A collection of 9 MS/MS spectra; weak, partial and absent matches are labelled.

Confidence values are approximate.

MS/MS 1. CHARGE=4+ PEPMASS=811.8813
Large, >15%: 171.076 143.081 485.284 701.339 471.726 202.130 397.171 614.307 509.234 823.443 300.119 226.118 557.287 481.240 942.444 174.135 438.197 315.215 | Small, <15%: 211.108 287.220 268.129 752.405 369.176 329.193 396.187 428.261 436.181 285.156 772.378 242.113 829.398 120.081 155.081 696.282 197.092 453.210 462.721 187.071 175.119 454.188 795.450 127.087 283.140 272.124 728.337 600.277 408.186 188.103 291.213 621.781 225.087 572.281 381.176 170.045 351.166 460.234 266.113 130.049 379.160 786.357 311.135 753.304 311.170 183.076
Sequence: [+144.1021]-GLP[+15.9949]GPP[+15.9949]GAP[+15.9949]GPQGFQGPP[+15.9949]GEP[+15.9949]GEP[+15.9949]GASGPMGPR
Reliability: 30%
Assigned peaks: imm(F) (120.081), internal GP-CO (127.087), internal P[+15.9949]G-CO (143.081), internal GP (155.081), internal P[+15.9949]G (171.076), a1 (174.135), y1 (175.119), internal GE (187.071), b1 (202.130), internal PP[+15.9949] (211.108), internal PQ (226.118), internal P[+15.9949]GA (242.113), internal P[+15.9949]GP (268.129), internal GPQ (283.140), a2 (287.220), internal P[+15.9949]GE (300.119), b2 (315.215), y3 (329.193), internal P[+15.9949]GPP[+15.9949] (381.176), internal P[+15.9949]GPQ (396.187), internal PP[+15.9949]GE (397.171), b3 (428.261), internal P[+15.9949]GPP[+15.9949]G (438.197), internal P[+15.9949]GPQG (453.210), y4 (460.234), y10-H2O 2+ (462.721), y10 2+ (471.726), b4 (485.284), internal P[+15.9949]GPP[+15.9949]GA (509.234), y5 (557.287), internal P[+15.9949]GPQGF (600.277), y6 (614.307), y7 (701.339), b7 (752.405), y8 (772.378), a8 (795.450), b8 (823.443), y9 (829.398), y10 (942.444)

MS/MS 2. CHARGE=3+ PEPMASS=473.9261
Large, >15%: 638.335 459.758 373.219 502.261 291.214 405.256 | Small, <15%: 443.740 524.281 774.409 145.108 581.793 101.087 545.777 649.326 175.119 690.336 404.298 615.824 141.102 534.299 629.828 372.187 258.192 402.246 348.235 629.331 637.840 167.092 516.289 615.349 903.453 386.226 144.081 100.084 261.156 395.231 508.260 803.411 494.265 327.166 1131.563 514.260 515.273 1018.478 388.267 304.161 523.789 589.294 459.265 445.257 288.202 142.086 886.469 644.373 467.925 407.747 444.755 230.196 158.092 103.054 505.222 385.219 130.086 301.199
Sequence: [+144.1021]-LDELRDE[+57.0215]GK[+144.1021]
Reliability: 55%
Assigned peaks: tag ion (145.108), a1 (230.196), b1 (258.192), y1 (291.214), y2 (348.235), b2 (373.219), internal LRD (385.219), b5 2+ (386.226), b6 2+ (443.740), y6 2+ (459.758), p-H2O 3+ (467.925), b3 (502.261), internal DELR (514.260), y7-H2O 2+ (515.273), y3-H2O (516.289), y7 2+ (524.281), y3 (534.299), y8 2+ (581.793), b4 (615.349), y4 (649.326), b6 (886.469)

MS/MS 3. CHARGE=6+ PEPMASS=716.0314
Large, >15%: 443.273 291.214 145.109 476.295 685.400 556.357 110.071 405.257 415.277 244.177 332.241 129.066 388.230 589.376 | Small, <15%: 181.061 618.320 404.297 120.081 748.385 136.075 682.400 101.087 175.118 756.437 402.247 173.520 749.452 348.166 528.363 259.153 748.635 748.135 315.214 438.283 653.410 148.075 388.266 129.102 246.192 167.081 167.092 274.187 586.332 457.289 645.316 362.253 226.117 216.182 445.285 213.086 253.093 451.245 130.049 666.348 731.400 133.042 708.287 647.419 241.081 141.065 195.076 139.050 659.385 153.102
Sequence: [+144.1021]-VAQLEAQC[+57.0215]QEPC[+57.0215]K[+144.1021]DTVQIHDITGK[+144.1021]DC[+57.0215]QDIANK[+144.1021] with an M+2 precursor
Reliability: 80%
Assigned peaks: imm(H) (110.071), imm(C(cam)) (133.042), tag ion (145.109), a1 (216.182), b1 (244.177), internal HD (253.093), y1-NH3 (274.187), y1 (291.214), b2 (315.214), y2-NH3 (388.230), y2 (405.257), a3 (415.277), b3 (443.273), y3 (476.295), a4 (528.363), b4 (556.357), y4 (589.376), internal PC[+57.0215]K[+144.1021]D (645.316), b5 (685.400), b6 (756.437)

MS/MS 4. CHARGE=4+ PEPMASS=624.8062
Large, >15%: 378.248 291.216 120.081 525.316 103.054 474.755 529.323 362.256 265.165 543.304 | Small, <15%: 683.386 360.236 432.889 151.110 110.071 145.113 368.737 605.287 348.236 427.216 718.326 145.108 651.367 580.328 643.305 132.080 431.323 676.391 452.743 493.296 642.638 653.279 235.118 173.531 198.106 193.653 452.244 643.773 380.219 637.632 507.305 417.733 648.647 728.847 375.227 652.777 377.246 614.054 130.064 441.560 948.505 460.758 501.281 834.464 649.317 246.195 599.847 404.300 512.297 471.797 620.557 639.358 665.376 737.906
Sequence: [+144.1021]-RLDFTGNLIEDIEDGTFSK[+144.1021] and a calcium ion in place of two protons (+37.947 Da), position not fixed by the fragments
Reliability: 90%
Assigned peaks: imm(F) (120.081), b1 2+ (151.110), b3 2+ (265.165), y1 (291.216), y2-H2O (360.236), y2 (378.248), b5-H2O 2+ (380.219), b6 2+ (417.733), b7 2+ (474.755), y3-H2O (507.305), b3-NH3 (512.297), y3 (525.316), b3 (529.323), p-NH3 4+ (620.557), y10-H2O 2+ (652.777), y10-H2O 2+ M+1 (653.279), y5-H2O (665.376), b4 (676.391), y5 (683.386), y11 2+ (718.326), b11 2+ (728.847), b6 (834.464), b7 (948.505)

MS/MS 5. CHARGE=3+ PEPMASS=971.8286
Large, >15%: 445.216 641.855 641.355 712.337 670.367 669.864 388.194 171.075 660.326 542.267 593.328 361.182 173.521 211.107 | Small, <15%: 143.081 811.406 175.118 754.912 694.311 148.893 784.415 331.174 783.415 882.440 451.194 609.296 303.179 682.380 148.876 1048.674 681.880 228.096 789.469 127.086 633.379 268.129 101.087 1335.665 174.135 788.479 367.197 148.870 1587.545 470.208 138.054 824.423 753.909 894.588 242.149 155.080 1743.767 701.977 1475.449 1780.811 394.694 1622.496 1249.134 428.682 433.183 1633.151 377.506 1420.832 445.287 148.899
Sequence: [+144.1021]-GEGGPP[+15.9949]GVAGPP[+15.9949]GGSGPAGPP[+15.9949]GPQGVK[+144.1021]GER
Reliability: 30%
Assigned peaks: internal GP-CO (127.086), internal P[+15.9949]G-CO (143.081), internal GP (155.080), internal P[+15.9949]G (171.075), a1 (174.135), y1 (175.118), internal PP[+15.9949] (211.107), internal P[+15.9949]GG (228.096), internal GPP[+15.9949] (268.129), a2 (303.179), b2 (331.174), y3 (361.182), internal PP[+15.9949]GV (367.197), b3 (388.194), b4 (445.216), b5 (542.267), y4 (633.379), y11 2+ (641.355), y11 2+ M+1 (641.855), y12 2+ (669.864), y12 2+ M+1 (670.367), b7 (712.337), y14 2+ (753.909), a8 (783.415), y6 (789.469), b8 (811.406), b9 (882.440)

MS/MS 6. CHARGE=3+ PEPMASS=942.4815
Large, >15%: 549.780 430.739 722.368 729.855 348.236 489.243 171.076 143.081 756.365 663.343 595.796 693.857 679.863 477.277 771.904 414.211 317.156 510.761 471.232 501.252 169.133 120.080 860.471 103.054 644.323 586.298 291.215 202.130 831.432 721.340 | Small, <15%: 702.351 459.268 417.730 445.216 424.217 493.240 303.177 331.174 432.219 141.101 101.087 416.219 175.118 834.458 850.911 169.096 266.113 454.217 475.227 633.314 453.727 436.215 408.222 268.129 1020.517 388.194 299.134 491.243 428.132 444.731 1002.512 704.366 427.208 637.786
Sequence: unknown

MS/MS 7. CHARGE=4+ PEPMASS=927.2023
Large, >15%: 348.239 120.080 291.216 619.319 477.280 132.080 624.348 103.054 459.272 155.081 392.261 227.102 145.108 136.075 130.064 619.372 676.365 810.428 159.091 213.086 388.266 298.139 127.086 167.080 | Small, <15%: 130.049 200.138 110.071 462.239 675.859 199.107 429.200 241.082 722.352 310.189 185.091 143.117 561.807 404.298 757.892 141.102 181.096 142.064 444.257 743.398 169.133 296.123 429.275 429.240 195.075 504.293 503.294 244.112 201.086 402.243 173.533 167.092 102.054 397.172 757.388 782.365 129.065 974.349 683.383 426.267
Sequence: [+144.1021]-K[+144.1021]SDLFQDDLYPDTAGPEAALEAEEWFEGK[+144.1021] with an M+2 precursor
Reliability: 90%
Assigned peaks: imm(E) (102.054), imm(F) (120.080), internal GP-CO (127.086), internal AG (129.065), imm(Y) (136.075), tag ion (145.108), internal GP (155.081), imm(W) (159.091), internal PD-CO (185.091), internal PE-CO (199.107), internal EA (201.086), internal PD (213.086), internal PE (227.102), y1 (291.216), internal PEA (298.139), b3 2+ (310.189), y2 (348.239), y3-H2O (459.272), y3 (477.280), b6 2+ (504.293), b7 2+ (561.807), b8 2+ (619.319), b3 (619.372), y4 (624.348), b9 2+ (675.859), b9 2+ M+1 (676.365), b10 2+ (757.388), b10 2+ M+1 (757.892), y5 (810.428)

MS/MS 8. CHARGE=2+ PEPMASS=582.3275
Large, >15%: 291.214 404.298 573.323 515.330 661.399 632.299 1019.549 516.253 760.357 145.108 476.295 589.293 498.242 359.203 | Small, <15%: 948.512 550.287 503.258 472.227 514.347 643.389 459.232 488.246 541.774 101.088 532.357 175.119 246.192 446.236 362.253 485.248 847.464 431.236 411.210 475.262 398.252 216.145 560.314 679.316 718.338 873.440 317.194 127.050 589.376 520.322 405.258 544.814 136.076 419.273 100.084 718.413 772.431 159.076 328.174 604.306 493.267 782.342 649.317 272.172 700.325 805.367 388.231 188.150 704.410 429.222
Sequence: [+144.1021]-ATE[+57.0215]EQLK[+144.1021]
Reliability: 75%
Assigned peaks: tag ion (145.108), a1 (188.150), b1 (216.145), y1 (291.214), b2 (317.194), y2 (404.298), a3 (475.262), b3-H2O (485.248), b3 (503.258), y3-H2O (514.347), y3-NH3 (515.330), y3 (532.357), p-H2O 2+ (573.323), a4 (604.306), b4 (632.299), y4-H2O (643.389), y4 (661.399), b5 (760.357), y5 (847.464), b6 (873.440), y6 (948.512)

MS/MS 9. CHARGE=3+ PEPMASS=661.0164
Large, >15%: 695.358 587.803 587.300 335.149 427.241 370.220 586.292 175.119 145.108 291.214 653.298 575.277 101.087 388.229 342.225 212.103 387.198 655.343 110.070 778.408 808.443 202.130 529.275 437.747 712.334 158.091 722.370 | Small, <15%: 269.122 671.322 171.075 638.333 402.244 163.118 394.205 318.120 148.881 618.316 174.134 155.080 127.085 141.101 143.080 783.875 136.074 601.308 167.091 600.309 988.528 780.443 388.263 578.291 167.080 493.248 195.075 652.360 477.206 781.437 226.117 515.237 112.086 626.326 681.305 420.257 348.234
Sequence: [+144.1021]-GPAGPNGIP[+15.9949]GEK[+144.1021]GP[+15.9949]AGER
Reliability: 35%
Assigned peaks: imm(R-NH3) (112.086), tag ion (145.108), y1-NH3 (158.091), a1 (174.134), y1 (175.119), b1 (202.130), internal PAG (226.117), internal GPN (269.122), a3 (342.225), b3 (370.220), b4 (427.241), y7 2+ (437.747), y10-H2O 2+ (578.291), y10 2+ (587.300), y10 2+ M+1 (587.803), b6 (638.333), p-NH3 3+ (655.343), b7 (695.358), a8 (780.443), b8 (808.443)

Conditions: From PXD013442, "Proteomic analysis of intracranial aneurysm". Sample source (organism): Homo sapiens. Experimental condition: material: brain vessel tissue; groups in itraq mix: control and three intracranial aneurysm subgroups (pooled). Digestion was done with trypsin. Instrument and fragmentation method: LTQ Orbitrap, HCD.